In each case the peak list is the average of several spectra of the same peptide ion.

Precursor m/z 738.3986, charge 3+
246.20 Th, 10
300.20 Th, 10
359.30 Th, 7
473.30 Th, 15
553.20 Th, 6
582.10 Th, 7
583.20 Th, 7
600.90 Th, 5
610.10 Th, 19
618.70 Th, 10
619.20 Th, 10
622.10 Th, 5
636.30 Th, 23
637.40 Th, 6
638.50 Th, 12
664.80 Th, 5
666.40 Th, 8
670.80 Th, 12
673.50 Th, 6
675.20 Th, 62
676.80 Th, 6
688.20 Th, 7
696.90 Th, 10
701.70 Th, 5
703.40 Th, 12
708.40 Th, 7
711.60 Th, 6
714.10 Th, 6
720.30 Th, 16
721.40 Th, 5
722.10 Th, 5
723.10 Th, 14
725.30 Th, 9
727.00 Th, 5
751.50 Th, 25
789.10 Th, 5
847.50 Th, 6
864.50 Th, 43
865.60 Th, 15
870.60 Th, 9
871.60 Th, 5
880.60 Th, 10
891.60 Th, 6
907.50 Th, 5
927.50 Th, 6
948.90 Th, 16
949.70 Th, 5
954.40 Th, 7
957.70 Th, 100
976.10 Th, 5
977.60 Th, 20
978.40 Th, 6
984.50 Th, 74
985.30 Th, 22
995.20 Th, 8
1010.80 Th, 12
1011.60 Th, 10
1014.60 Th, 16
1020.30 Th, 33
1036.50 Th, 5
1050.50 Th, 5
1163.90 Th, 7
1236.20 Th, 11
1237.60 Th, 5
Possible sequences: {"SVLPDANPELSLLLDYNLAR": "almost certain"}
Formula: C99H161N25O32
Theoretical neutral mass: 2212.1739 Da
Explained intensity: 60%
Backbone bonds with an ion: 11 of 19
Species: Schizosaccharomyces pombe
Fragment matches: y2 at 246.20 | b3 at 300.20 | y3 at 359.30 | y4 at 473.30 | b6 at 583.20 | b12-18(2+) at 610.10 | b12(2+) at 618.70 | y5 at 636.30 | y5 M+1 at 637.40 | b13-18(2+) at 666.40 | b13(2+) at 675.20 | b14-18(2+) at 723.10 | y6 at 751.50 | y7-17 at 847.50 | y7 at 864.50 | y7 M+1 at 865.60 | y17(2+) at 957.70 | y8 at 977.60 | y8 M+1 at 978.40 | b18(2+) at 984.50 | b19(2+) at 1020.30 | b10 at 1036.50

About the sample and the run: Taxon: Schizosaccharomyces pombe. Ion dissociation was performed by CID. Fragments were measured at unit resolution, so match them within 0.5 m/z.